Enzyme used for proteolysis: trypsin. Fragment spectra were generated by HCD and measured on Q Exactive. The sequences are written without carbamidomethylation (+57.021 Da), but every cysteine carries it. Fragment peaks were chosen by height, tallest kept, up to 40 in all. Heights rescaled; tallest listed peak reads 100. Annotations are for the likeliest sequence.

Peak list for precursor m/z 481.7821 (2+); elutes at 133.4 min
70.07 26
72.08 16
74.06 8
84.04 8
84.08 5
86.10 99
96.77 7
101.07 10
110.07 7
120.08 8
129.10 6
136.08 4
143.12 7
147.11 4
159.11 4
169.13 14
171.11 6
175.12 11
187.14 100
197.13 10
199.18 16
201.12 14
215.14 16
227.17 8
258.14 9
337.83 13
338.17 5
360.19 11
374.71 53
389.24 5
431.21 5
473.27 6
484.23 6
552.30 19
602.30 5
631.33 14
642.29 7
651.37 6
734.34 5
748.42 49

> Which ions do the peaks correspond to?
- y1 +K, 147.11
- y3 +LE, 389.24
- y4 +Y, 552.30
- y5 +V, 651.37
- y6 +P, 748.42
- y6^2+, 374.71
- b2 +TL, 215.14
- y1-H2O, 129.10
- y2-H2O, 258.14
- b2-H2O, 197.13
- a1, 74.06
- a2, 187.14
- internal-PVY, 360.19
- internal-LPVY, 473.27
- Imm-P, 70.07
- Imm-V, 72.08
- Imm-E-H2O, 84.04
- Imm-K-NH3, 84.08
- Imm-L/I, 86.10
- Imm-Y, 136.08

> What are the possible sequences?
TLPVYLEK
Estimated confidence: confident, 99%
Next best: none in contention

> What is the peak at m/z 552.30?
The peak at m/z 552.30 comes from y4, that is, the last 4 residues (YLEK), charge 1+.

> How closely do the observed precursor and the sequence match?
theoretical_mz=481.7815; error=+1.3 ppm.